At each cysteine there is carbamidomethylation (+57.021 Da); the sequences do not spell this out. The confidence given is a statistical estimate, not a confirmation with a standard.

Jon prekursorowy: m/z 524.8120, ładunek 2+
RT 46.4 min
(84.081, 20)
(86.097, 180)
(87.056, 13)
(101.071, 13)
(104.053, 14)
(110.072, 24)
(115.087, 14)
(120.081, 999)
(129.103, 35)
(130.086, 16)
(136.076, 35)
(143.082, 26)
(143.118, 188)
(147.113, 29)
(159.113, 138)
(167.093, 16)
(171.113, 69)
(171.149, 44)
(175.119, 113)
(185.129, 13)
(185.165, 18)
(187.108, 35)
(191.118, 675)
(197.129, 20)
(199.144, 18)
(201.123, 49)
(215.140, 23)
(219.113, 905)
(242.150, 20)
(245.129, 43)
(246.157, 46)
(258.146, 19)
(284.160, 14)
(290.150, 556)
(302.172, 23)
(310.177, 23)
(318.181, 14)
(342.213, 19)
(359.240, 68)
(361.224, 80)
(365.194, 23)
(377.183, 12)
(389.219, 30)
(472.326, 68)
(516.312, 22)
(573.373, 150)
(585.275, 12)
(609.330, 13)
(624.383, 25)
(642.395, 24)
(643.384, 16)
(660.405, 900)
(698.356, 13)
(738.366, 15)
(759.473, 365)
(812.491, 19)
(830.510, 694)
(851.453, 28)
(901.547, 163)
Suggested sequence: FAAVSTLLAR
Estimated confidence: very high, 99%
Molecular formula: C48H81N13O13; Calculated monoisotopic mass: 1047.6077 Da; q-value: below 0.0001; Measured neutral mass: 1047.609 Da; Stretches of unproven order: none
Peak labels: 86.097 -> Imm-L/I, 115.087 -> AA-28 internal, 120.081 -> Imm-F, 143.082 -> AA internal, 143.118 -> AV-28 internal, 159.113 -> VS-28 internal, 171.113 -> AV internal, 175.119 -> y1, 185.129 -> LA internal, 187.108 -> VS internal, 191.118 -> a2, 197.129 -> TL-18 internal, 215.140 -> TL internal, 219.113 -> b2, 242.150 -> AAV internal, 246.157 -> y2, 258.146 -> AVS internal, 284.160 -> STL-18 internal, 290.150 -> b3, 302.172 -> STL internal, 342.213 -> y3-17, 359.240 -> y3, 361.224 -> a4, 389.219 -> b4, 472.326 -> y4, 573.373 -> y5, 642.395 -> y6-18, 643.384 -> y6-17, 660.405 -> y6, 759.473 -> y7, 830.510 -> y8, 901.547 -> y9

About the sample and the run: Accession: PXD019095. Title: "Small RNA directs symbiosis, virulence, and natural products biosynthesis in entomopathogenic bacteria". Origin (species): Photorhabdus laumondii. Protease used: trypsin. Note that the instrument was Q Exactive.